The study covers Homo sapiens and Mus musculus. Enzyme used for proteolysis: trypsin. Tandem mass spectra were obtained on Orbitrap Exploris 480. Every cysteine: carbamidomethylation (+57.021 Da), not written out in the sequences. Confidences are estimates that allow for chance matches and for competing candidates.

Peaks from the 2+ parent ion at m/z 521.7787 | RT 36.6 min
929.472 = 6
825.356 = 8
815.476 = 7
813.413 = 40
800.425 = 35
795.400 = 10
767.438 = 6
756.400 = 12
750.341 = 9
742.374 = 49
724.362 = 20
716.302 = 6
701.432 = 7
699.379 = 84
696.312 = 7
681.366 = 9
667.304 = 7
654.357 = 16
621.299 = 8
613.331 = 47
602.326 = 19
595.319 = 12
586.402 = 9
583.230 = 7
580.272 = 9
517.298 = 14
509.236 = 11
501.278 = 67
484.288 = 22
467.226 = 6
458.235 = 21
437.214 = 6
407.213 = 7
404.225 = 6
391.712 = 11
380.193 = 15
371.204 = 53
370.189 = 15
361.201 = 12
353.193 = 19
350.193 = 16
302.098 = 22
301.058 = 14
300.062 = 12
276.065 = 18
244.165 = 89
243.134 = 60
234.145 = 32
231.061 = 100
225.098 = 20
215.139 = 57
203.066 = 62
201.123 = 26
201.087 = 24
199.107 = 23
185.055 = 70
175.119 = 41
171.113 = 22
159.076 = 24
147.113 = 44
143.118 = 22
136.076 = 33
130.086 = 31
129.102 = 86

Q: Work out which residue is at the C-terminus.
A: Arginine, symbol R.

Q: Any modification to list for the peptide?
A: None.

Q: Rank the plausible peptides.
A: LETPTPTQR
Confidence: very strong, 99%

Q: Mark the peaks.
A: 175.119 y1 | 404.225 y3 | 501.278 y4 | 602.326 y5 | 699.379 y6 | 350.193 y6 2+ | 800.425 y7 | 929.472 y8 | 243.134 b2 | 681.366 y6-H2O | 391.712 y7-H2O 2+ | 215.139 a2

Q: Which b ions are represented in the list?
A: b2.